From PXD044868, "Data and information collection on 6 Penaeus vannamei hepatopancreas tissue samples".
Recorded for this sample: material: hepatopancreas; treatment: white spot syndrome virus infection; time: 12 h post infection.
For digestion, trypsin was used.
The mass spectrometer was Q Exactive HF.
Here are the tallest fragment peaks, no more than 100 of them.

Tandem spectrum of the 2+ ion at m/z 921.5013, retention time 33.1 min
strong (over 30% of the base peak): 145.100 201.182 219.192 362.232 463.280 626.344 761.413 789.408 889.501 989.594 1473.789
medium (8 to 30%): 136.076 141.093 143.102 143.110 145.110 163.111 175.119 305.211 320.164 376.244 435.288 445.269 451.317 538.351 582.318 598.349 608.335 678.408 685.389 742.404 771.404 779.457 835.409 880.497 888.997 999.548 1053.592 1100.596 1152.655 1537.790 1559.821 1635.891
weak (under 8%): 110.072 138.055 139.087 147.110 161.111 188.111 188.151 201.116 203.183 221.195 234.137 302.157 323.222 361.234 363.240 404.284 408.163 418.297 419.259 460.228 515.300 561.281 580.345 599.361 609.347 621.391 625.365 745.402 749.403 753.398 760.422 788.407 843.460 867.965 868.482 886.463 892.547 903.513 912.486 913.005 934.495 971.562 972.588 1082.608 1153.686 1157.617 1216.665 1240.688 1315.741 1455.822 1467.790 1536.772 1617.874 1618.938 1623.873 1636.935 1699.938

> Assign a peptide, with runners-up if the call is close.
(itraq8)-GTYYPLTGM(ox)SK(itraq8)
Confidence: 99%

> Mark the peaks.
136.076 imm. Y, 305.211 tag ion, 362.232 b1, 435.288 a2, 445.269 b2-H2O, 451.317 y1, 463.280 b2, 538.351 y2, 598.349 a3, 608.335 b3-H2O, 621.391 y3-CH4SO, 626.344 b3, 678.408 y4-CH4SO, 685.389 y3, 742.404 y4, 761.413 a4, 771.404 b4-H2O, 779.457 y5-CH4SO, 789.408 b4, 843.460 y5, 886.463 b5, 889.501 prec-CH4SO^2, 892.547 y6-CH4SO, 912.486 prec-H2O^2, 989.594 y7-CH4SO, 999.548 b6, 1053.592 y7, 1100.596 b7, 1152.655 y8-CH4SO, 1157.617 b8, 1216.665 y8

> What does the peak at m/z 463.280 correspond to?
What appears at m/z 463.280 is b2, namely the first 2 residues (GT), charge 1+.

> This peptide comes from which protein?
Arginine kinase Lit v 2 (B0FRF9), residues 165 to 175; number of other genes with the same peptide: 3.